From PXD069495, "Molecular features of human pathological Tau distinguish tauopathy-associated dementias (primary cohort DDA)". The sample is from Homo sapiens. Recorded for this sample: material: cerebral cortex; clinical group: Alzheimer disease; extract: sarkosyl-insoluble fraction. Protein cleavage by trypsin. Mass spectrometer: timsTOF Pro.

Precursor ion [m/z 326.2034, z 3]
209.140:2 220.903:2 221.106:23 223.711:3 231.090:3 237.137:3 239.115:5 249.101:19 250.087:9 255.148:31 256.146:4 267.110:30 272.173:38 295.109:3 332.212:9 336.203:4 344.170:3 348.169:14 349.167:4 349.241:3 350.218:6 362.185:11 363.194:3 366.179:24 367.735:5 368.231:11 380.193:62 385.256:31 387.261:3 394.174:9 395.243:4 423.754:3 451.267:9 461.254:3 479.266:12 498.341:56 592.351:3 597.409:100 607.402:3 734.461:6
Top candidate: IEHVIIPR (near certain, 99%)
Modified residues: none | Molecular formula: C45H77N13O11 | Share of listed intensity explained: 84% | Bonds covered: 5 of 7 | Taxon: Homo sapiens | Precursor neutral mass: 975.588 Da | Termini: one end was not made by the enzyme | Order not shown by the fragments: I1-E2, P7-R8
Assignments:
int. HV-CO 209.14
int. HV 237.14
int. EH-CO 239.12
int. EH-H2O 249.10
y2-NH3 255.15
int. EH 267.11
y2 272.17
int. EHV-H2O 348.17
int. HVI 350.22
b3-H2O 362.19
int. EHV 366.18
y6++ 367.74
y3-NH3 368.23
b3 380.19
y3 385.26
a4 451.27
b4-H2O 461.25
b4 479.27
y4 498.34
b5 592.35
y5 597.41
y6 734.46